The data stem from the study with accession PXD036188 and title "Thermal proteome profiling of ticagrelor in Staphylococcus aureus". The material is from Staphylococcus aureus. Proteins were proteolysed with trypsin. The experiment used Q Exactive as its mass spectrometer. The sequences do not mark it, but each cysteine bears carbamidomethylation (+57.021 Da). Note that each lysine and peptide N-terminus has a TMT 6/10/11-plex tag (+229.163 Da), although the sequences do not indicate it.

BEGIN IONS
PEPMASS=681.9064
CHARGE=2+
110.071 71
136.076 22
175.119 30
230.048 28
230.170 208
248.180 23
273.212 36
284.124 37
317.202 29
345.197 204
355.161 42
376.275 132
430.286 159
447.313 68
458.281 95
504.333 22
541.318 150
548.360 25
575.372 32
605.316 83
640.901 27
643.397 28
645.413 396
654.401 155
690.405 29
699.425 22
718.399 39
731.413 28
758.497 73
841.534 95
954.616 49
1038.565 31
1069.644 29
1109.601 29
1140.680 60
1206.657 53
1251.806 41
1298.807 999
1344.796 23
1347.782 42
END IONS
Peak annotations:
230.17,cleaved tag
317.20,a1
345.20,b1
376.28,y1
430.29,a2
447.31,y2
458.28,b2
541.32,b3-CH4SO
548.36,y3
605.32,b3
645.41,y4
654.40,b4-CH4SO
690.41,a4
718.40,b4
758.50,y5
841.53,y6-CH4SO
954.62,y7-CH4SO
Possible identities: {"DIM(ox)LPTAK": "99%"}
Molecular formula: C55[13C]8H109N11[15N]2O17S; Calculated mass: 1361.7994 Da; Explained intensity: 53%; Bonds covered: 7 of 7; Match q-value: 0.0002; Order not shown by the fragments: none